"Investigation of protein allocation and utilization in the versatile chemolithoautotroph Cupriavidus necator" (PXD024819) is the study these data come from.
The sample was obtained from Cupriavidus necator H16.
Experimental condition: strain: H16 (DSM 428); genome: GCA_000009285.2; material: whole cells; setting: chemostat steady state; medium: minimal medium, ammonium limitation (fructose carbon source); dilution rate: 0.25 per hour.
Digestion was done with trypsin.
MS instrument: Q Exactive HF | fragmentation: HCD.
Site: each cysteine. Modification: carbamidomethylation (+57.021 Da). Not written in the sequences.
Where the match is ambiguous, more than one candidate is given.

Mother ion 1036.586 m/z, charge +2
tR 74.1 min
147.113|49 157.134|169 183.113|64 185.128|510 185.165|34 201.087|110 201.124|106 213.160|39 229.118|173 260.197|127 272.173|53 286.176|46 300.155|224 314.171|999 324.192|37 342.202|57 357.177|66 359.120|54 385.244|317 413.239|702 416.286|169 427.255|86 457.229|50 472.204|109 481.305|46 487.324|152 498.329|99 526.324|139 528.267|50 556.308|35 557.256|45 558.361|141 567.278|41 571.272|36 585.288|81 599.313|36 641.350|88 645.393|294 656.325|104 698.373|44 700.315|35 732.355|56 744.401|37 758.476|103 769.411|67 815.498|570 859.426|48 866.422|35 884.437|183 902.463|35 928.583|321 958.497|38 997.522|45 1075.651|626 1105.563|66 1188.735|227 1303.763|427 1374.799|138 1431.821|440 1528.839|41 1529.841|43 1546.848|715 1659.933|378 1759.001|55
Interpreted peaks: 147.113 = y1 +K, 260.197 = y2 +L, 416.286 = y4 +GV, 487.324 = y5 +A, 558.361 = y6 +A, 645.393 = y7 +S, 758.476 = y8 +L, 815.498 = y9 +G, 928.583 = y10 +L, 1075.651 = y11 +F, 1188.735 = y12 +I, 1303.763 = y13 +D, 1374.799 = y14 +A, 1431.821 = y15 +G, 1546.848 = y16 +D, 1659.933 = y17 +I, 1759.001 = y18 +V, 185.128 = b2 +LA, 314.171 = b3 +E, 413.239 = b4 +V, 526.324 = b5 +I, 641.350 = b6 +D, 698.373 = b7 +G, 769.411 = b8 +A, 884.437 = b9 +D, 997.522 = b10 +I, 1528.839 = y16-H2O, 866.422 = b9-H2O, 157.134 = a2, 286.176 = a3, 385.244 = a4, 498.329 = a5, 183.113 = internal-LS-H2O, 185.165 = internal-VI-CO, 201.087 = internal-AE, 201.124 = internal-LS, 213.160 = internal-VI, 229.118 = internal-EV, 300.155 = internal-AEV, 324.192 = internal-EVI-H2O, 342.202 = internal-EVI, 357.177 = internal-IDGA, 359.120 = internal-DGAD, 457.229 = internal-EVID, 1529.841 = y16-H2O M+1
Best candidate: LAEVIDGADIFLGLSAAGVLK - 99%
Mods: none | Molecular formula: C95H158N22O29 | Theoretical neutral mass: 2071.1565 Da | Intensity explained: 90% | Bond coverage: 18 of 20 | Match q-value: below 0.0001 | Protein: Malic enzyme (NAD-binding) (maeA, Q0K6Z3) | Location: 265-285 | Taxon: Cupriavidus necator | Measured neutral mass: 2071.157 Da